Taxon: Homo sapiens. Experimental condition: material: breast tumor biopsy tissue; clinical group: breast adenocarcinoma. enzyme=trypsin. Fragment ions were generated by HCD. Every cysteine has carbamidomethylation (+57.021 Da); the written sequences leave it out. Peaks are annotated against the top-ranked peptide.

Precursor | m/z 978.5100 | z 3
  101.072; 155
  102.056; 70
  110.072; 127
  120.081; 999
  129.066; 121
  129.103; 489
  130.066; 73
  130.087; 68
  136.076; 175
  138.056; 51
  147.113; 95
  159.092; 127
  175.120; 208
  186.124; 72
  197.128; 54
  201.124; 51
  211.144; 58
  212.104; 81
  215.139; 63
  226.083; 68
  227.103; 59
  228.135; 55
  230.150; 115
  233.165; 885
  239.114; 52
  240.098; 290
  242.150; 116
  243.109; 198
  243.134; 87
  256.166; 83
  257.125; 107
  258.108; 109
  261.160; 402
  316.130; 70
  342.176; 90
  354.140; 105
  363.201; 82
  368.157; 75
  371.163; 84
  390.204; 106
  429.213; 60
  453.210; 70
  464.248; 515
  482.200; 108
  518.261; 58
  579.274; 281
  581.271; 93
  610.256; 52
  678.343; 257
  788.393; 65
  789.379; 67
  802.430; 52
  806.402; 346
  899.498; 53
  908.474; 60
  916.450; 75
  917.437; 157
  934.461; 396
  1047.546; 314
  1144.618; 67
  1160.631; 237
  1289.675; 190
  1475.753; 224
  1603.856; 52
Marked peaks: y1 +R (175.120) | y3 +ST (363.201) | y4 +T (464.248) | y5 +D (579.274) | y6 +V (678.343) | y7 +Q (806.402) | y8 +Q (934.461) | y9 +L (1047.546) | y10 +L (1160.631) | y11 +E (1289.675) | y12 +W (1475.753) | y13 +K (1603.856) | y13 2+ (802.430) | b2 +FL (261.160) | b3 +E (390.204) | b4 +Q (518.261) | y7-H2O (788.393) | y7-NH3 (789.379) | y8-H2O (916.450) | y8-NH3 (917.437) | y15-NH3 2+ (908.474) | a2 (233.165) | internal-LE-CO (215.139) | internal-QV (228.135) | internal-TK (230.150) | internal-EQ-H2O (240.098) | internal-LQ (242.150) | internal-QN (243.109) | internal-LE (243.134) | internal-QQ (257.125) | internal-EQ (258.108) | internal-WE (316.130) | internal-NQV (342.176) | internal-WEL (429.213) | Q immonium (101.072) | E immonium (102.056) | F immonium (120.081) | W immonium (159.092)
Interpretation: FLEQQNQVLQTKWELLQQVDTSTR selected as M+1
Confidence in the match: moderate
Alternatives: FLEQQN(+0.98)QVLQTKWELLQQVDTSTR (very low)
Measured neutral mass: 2932.508 Da (M+1 peak)